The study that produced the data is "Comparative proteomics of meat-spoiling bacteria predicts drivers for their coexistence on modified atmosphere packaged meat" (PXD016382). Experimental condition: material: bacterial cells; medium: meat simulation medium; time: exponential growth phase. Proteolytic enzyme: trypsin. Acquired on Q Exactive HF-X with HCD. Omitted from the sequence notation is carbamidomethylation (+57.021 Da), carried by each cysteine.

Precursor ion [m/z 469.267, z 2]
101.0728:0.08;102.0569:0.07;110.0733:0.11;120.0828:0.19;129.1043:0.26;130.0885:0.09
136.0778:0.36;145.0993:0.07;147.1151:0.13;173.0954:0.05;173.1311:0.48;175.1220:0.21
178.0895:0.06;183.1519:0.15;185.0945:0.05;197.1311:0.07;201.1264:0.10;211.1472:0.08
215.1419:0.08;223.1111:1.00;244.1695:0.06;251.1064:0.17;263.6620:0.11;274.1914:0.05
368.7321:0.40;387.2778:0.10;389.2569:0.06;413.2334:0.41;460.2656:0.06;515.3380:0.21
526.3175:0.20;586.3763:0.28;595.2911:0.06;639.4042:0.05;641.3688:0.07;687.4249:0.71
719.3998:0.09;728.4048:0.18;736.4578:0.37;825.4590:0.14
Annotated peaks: y1+ = 175.1220; y2+ = 274.1914; y3+ = 387.2778; y4+ = 515.3380; y5+ = 586.3763; y6+ = 687.4249; b2+ = 251.1064; a2+ = 223.1111; parent-H2O++ = 460.2656; internal TA-CO = 145.0993; internal TA = 173.0954; imm(Q) = 101.0728; imm(Y) = 136.0778
ID: SYTAQLVR (near certain)
PTMs: none
Molecular formula: C41H68N12O13
Bonds covered: 6 of 7
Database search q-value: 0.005